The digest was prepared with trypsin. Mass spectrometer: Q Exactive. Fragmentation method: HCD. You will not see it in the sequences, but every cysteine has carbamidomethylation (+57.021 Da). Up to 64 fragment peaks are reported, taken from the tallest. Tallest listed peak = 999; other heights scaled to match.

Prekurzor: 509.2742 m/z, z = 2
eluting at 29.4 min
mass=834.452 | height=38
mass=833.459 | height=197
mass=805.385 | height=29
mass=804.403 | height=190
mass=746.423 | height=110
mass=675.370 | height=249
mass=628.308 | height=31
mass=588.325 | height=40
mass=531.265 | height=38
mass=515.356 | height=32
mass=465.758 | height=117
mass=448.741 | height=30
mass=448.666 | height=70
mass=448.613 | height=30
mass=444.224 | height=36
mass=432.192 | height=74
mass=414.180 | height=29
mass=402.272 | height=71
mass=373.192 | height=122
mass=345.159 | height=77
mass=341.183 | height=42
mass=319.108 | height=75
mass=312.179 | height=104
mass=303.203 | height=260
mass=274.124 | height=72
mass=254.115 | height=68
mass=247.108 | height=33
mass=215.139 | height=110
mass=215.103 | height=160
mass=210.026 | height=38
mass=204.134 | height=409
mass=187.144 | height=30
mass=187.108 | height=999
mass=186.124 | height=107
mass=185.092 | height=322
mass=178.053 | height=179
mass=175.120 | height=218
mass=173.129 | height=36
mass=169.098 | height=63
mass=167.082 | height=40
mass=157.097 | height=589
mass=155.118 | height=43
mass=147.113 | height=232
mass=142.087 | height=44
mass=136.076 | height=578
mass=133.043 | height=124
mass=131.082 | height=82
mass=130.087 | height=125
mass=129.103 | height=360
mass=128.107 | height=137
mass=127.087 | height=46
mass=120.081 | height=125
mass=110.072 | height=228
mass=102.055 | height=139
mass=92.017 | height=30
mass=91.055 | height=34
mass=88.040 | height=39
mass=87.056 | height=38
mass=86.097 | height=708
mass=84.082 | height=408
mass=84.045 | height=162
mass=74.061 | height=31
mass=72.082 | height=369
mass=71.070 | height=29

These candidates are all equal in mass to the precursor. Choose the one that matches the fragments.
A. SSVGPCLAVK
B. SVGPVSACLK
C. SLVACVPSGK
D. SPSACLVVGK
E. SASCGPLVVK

SPSACLVVGK, labeled D.

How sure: high, 99%
Peak annotations:
72.082 → imm(V)
84.082 → imm(K-NH3)
86.097 → imm(L/I)
129.103 → y1-H2O
130.087 → y1-NH3
133.043 → imm(C(cam))
147.113 → y1
157.097 → a2
167.082 → b2-H2O
185.092 → b2
186.124 → y2-H2O
187.108 → y2-NH3
204.134 → y2
254.115 → b3-H2O
274.124 → int(CL)
303.203 → y3
319.108 → int(SAC)
345.159 → int(ACL)
373.192 → int(CLV)
402.272 → y4
432.192 → int(SACL)
465.758 → y9 2+
515.356 → y5
746.423 → y7
833.459 → y8